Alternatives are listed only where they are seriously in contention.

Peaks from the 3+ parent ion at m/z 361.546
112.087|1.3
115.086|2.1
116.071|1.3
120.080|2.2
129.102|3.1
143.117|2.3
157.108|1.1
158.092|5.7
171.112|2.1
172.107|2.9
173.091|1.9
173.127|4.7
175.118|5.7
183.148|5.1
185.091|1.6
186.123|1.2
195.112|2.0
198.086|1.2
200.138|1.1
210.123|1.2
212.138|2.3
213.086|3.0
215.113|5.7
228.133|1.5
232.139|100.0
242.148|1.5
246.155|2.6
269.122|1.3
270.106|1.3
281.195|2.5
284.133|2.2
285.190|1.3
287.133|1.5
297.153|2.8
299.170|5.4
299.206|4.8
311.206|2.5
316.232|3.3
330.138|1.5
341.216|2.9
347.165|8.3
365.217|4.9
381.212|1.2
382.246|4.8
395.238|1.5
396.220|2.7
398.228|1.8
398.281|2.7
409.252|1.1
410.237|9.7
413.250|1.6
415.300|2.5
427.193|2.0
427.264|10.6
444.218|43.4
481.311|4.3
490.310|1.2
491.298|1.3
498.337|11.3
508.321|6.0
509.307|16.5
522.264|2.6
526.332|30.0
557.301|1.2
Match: KGIQVLPDGR - very strong, 99%
Chemical formula: C47H83N15O14
Monoisotopic mass: 1081.6244 Da
Protein's organism: Homo sapiens
Neutral mass: 1081.616 Da
Order taken from the database: K1-G2
Matched peaks:
112.087|1.3 Imm-R-NH3
115.086|2.1 ?
116.071|1.3 ?
120.080|2.2 ?
129.102|3.1 ?
143.117|2.3 int(GI-CO)
157.108|1.1 y1-H2O
158.092|5.7 y1-NH3
171.112|2.1 int(GI)
172.107|2.9 ?
173.091|1.9 ?
173.127|4.7 ?
175.118|5.7 y1
183.148|5.1 ?
185.091|1.6 int(PD-CO)
186.123|1.2 b2
195.112|2.0 ?
198.086|1.2 ?
200.138|1.1 int(QV-CO)
210.123|1.2 ?
212.138|2.3 ?
213.086|3.0 int(PD)
215.113|5.7 y2-NH3
228.133|1.5 int(QV)
232.139|100.0 y2
242.148|1.5 int(IQ)
246.155|2.6 ?
269.122|1.3 ?
270.106|1.3 int(PDG)
281.195|2.5 b3-H2O
284.133|2.2 ?
285.190|1.3 ?
287.133|1.5 ?
297.153|2.8 ?
299.170|5.4 int(GIQ)
299.206|4.8 b3
311.206|2.5 b6-H2O 2+
316.232|3.3 ?
330.138|1.5 y3-NH3
341.216|2.9 int(IQV)
347.165|8.3 y3
365.217|4.9 ?
381.212|1.2 ?
382.246|4.8 ?
395.238|1.5 ?
396.220|2.7 ?
398.228|1.8 ?
398.281|2.7 ?
409.252|1.1 b4-H2O
410.237|9.7 b4-NH3
413.250|1.6 ?
415.300|2.5 ?
427.193|2.0 y4-NH3
427.264|10.6 b4
444.218|43.4 y4
481.311|4.3 ?
490.310|1.2 ?
491.298|1.3 ?
498.337|11.3 a5
508.321|6.0 b5-H2O
509.307|16.5 b5-NH3
522.264|2.6 ?
526.332|30.0 b5
557.301|1.2 y5

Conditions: The sample was taken from Homo sapiens. Digestion protease: trypsin. Frag. method: HCD.